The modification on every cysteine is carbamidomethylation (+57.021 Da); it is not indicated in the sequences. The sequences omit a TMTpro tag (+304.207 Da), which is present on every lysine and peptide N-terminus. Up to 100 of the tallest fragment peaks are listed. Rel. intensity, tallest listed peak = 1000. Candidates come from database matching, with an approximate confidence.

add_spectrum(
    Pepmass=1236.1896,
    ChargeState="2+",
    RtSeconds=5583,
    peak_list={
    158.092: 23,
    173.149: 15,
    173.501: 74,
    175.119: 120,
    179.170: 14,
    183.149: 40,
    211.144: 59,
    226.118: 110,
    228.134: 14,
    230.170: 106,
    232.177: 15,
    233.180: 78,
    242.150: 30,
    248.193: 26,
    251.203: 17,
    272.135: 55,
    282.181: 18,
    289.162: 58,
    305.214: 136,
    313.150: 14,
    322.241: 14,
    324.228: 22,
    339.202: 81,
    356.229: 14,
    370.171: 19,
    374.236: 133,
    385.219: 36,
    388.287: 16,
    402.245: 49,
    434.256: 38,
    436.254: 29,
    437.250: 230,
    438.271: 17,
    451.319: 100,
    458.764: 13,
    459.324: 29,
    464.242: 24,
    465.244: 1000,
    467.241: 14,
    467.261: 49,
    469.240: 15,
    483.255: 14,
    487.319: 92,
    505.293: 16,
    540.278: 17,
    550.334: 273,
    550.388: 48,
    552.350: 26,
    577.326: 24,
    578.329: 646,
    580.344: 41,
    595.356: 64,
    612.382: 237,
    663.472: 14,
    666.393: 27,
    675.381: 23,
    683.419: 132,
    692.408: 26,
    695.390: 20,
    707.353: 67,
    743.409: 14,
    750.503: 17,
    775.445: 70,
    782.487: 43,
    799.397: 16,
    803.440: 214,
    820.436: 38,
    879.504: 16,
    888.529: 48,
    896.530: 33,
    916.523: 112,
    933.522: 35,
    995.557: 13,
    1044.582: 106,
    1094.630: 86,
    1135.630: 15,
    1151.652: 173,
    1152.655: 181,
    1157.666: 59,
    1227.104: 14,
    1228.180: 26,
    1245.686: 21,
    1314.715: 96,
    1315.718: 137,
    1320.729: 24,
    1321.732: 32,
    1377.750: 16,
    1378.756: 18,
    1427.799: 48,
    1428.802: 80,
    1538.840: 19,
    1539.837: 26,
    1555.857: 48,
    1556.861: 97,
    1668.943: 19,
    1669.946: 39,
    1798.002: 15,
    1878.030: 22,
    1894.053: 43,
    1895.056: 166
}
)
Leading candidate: CLPQIQLYGPTNVAPIINR
Certainty: almost certain, 99%
Formula: C105[13C]7H184N28[15N]2O30S | Protein: Copine-6 (Cpne6, A6KH05) | Location: 400-418 | Order not fixed by the main ion series: P10-T11, P15-I16
Peak identities:
- b1, 465.24
- b2, 578.33
- a2, 550.33
- y5, 612.38
- a1, 437.25
- b4, 803.44
- y11 M+1, 1152.66
- y11, 1151.65
- y12 M+1, 1315.72
- intact tag, 305.21
- y6, 683.42
- y1, 175.12
- b5, 916.52
- internal PQ, 226.12
- b6, 1044.58
- y12, 1314.72
- y10, 1094.63
- internal LPQ, 339.20
- y13 M+1, 1428.80
- a4, 775.45
- y5-NH3, 595.36
- internal LP, 211.14
- b7, 1157.67
- y2, 289.16
- y2-NH3, 272.14
- internal PQIQ, 467.26
- y3, 402.25
- a5, 888.53
- y13, 1427.80
- y14, 1555.86
- y17, 1894.05
- y7, 782.49
- internal PQIQL, 580.34
- internal LP-CO, 183.15
- y3-NH3, 385.22
- y8, 896.53
- b8 M+1, 1321.73
- internal QI, 242.15
- y6-NH3, 666.39
- y14-NH3 M+1, 1539.84
- b8, 1320.73
- b3, 675.38
- y1-NH3, 158.09
- internal PII, 324.23
- internal GPTN, 370.17
- y14-NH3, 1538.84
- y15, 1668.94
- b9 M+1, 1378.76
- internal API, 282.18
- internal PIIN, 438.27
- b9, 1377.75
- y8-NH3, 879.50
- internal PQIQLY, 743.41
- internal IN, 228.13
- internal PTN, 313.15
- internal PTNVA, 483.26
- y18-NH3 2+, 995.56

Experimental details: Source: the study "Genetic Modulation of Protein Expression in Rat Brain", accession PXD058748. The sample material stems from Rattus norvegicus. The sample: material: whole brain. Digestion was done with trypsin. Instrument: Orbitrap Fusion (fragmentation by HCD).